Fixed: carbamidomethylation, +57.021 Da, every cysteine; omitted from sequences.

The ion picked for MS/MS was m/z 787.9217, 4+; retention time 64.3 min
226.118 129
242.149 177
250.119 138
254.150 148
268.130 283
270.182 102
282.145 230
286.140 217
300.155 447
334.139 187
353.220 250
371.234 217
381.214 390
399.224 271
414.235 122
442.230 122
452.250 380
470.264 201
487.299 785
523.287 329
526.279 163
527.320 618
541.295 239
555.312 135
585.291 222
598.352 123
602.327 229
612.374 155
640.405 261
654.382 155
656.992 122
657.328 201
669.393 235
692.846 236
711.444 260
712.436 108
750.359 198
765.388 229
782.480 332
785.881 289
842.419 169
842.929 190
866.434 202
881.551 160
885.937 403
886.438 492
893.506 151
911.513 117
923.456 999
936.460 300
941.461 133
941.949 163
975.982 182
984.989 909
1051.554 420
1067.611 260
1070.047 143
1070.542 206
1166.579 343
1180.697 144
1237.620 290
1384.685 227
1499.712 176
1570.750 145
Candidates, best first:
1. EAVVAALKEVGLPTSLADFADKGTYDAQLR (confidence 99%)
PTMs: none | Calculated mass: 3147.6452 Da | Share of listed intensity explained: 79% | Bonds covered: 24 of 29 | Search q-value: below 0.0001 | Order taken from the database: E1-V3, A27-R30
Explained peaks: int(QL) = 242.149; int(EVG-H2O) = 268.130; int(AVV) = 270.182; b3-H2O = 282.145; int(EVG) = 286.140; b3 = 300.155; int(ADF) = 334.139; b4-H2O = 381.214; b4 = 399.224; int(KEVG) = 414.235; b5-H2O = 452.250; b5 = 470.264; y4 = 487.299; b6-H2O = 523.287; y9^2+ = 526.279; b6 = 541.295; int(PTSLAD) = 585.291; y5 = 602.327; b7 = 654.382; y18^3+ = 656.992; y18^3+ 13C = 657.328; y12^2+ = 692.846; y13^2+ = 750.359; y6 = 765.388; b8 = 782.480; y14^2+ = 785.881; y15^2+ = 842.419; y7 = 866.434; y16^2+ = 885.937; y16^2+ 13C = 886.438; b9-H2O = 893.506; b9 = 911.513; y8 = 923.456; y17^2+ = 936.460; y18-H2O^2+ = 975.982; y18^2+ = 984.989; y9 = 1051.554; b11 = 1067.611; y20^2+ = 1070.047; y20^2+ 13C = 1070.542; y10 = 1166.579; b12 = 1180.697; y11 = 1237.620; y12 = 1384.685; y13 = 1499.712; y14 = 1570.750

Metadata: The sample analysed here came from Streptomyces peucetius subsp. caesius. Digestion: trypsin. For these measurements the instrument was Q Exactive HF and fragmentation was done by HCD.